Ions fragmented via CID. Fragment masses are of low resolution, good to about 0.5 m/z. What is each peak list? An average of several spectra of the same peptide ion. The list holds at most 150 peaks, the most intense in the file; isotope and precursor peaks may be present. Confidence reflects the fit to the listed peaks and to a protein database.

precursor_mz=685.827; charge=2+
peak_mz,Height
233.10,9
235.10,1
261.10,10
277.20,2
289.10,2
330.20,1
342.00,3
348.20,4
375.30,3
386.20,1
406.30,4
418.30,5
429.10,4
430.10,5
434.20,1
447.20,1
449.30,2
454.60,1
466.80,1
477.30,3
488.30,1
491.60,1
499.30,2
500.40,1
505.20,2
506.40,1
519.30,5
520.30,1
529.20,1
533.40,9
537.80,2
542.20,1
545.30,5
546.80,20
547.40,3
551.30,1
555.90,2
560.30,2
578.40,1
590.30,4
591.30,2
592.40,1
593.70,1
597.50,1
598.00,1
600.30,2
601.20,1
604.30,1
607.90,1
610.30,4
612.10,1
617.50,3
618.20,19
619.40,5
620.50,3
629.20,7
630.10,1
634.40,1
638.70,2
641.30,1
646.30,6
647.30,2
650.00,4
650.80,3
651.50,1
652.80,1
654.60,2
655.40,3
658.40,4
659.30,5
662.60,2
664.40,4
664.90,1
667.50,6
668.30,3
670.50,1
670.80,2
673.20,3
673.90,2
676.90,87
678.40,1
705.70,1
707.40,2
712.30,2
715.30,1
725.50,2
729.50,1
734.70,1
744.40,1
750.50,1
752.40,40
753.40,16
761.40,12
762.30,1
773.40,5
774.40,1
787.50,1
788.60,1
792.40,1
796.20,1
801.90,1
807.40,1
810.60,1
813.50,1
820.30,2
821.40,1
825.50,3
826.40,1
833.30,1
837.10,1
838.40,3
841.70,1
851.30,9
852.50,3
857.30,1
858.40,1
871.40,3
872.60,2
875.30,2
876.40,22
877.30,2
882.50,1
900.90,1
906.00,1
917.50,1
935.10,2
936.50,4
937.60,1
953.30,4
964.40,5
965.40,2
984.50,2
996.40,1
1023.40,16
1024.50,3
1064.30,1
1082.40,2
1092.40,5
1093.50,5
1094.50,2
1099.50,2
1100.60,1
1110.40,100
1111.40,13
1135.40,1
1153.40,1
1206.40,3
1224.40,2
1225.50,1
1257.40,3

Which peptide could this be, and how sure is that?
IFSFDDLDEAAK - 99%

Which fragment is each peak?
* 233.10 = a_2
* 261.10 = b_2
* 348.20 = b_3
* 418.30 = y_4
* 477.30 = b_4-H2O
* 533.40 = y_5
* 546.80 = y_10-H2O++
* 610.30 = b_5
* 646.30 = y_6
* 647.30 = y_6 isotope
* 676.90 = parent-H2O++
* 761.40 = y_7
* 762.30 = y_7 isotope
* 838.40 = b_7
* 876.40 = y_8
* 877.30 = y_8 isotope
* 953.30 = b_8
* 1023.40 = y_9
* 1024.50 = y_9 isotope
* 1092.40 = y_10-H2O
* 1110.40 = y_10
* 1111.40 = y_10 isotope
* 1206.40 = b_11-H2O